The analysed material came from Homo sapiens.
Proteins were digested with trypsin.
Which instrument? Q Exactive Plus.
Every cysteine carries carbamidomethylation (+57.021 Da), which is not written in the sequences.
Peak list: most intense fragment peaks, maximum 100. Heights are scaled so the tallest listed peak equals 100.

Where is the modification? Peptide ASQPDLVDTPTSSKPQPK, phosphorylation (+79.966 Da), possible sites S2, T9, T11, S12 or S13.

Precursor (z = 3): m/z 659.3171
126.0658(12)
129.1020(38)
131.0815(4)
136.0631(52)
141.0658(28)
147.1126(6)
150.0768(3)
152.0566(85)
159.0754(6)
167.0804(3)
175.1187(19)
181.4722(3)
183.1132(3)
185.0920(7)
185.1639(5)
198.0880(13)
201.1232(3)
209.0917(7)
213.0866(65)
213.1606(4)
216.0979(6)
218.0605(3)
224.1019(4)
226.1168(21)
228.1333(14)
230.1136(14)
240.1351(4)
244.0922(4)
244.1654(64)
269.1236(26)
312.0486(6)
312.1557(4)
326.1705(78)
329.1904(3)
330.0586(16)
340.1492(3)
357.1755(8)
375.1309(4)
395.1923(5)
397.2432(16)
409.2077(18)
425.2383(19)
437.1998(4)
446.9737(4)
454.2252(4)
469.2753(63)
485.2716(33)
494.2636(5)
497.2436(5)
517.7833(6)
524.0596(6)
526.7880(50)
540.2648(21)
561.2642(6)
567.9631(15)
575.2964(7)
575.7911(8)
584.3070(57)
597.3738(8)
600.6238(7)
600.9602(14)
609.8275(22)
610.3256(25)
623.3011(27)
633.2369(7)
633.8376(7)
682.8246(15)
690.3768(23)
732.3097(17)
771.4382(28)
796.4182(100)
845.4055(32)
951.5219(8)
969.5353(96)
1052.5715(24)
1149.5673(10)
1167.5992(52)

y9++ at 485.2716 and y9 at 969.5353 will fit T9 but will not fit T11. Agreement with y9++ at 485.2716, y7 at 771.4382 and y9 at 969.5353 is found for T9 but not for S12. Ion(s) y9++ at 485.2716, y7 at 771.4382 and y9 at 969.5353: match for T9, no match for S13. T9 is the modified position, so the peptide reads ASQPDLVDT(+79.97)PTSSKPQPK.

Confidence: 0.99
Fragment matches:
* 147.1126 = y1
* 244.1654 = y2
* 469.2753 = y4
* 597.3738 = y5
* 771.4382 = y7
* 969.5353 = y9
* 485.2716 = y9++
* 682.8246 = y12++
* 845.4055 = y15++
* 159.0754 = b2
* 129.1020 = y1-H2O
* 951.5219 = y9-H2O
* 1052.5715 = y10-H3PO4
* 526.7880 = y10-H3PO4++
* 1167.5992 = y11-H3PO4
* 584.3070 = y11-H3PO4++
* 633.8376 = y12-H3PO4++
* 690.3768 = y13-H3PO4++
* 796.4182 = y15-H3PO4++
* 141.0658 = b2-H2O
* 269.1236 = b3-H2O
* 131.0815 = a2
* 185.0920 = internal-PD-CO
* 185.1639 = internal-LV-CO
* 198.0880 = internal-SQ-H2O
* 213.0866 = internal-PD
* 213.1606 = internal-LV
* 216.0979 = internal-SQ
* 226.1168 = internal-QP
* 326.1705 = internal-PDL
* 425.2383 = internal-PDLV
* 540.2648 = internal-PDLVD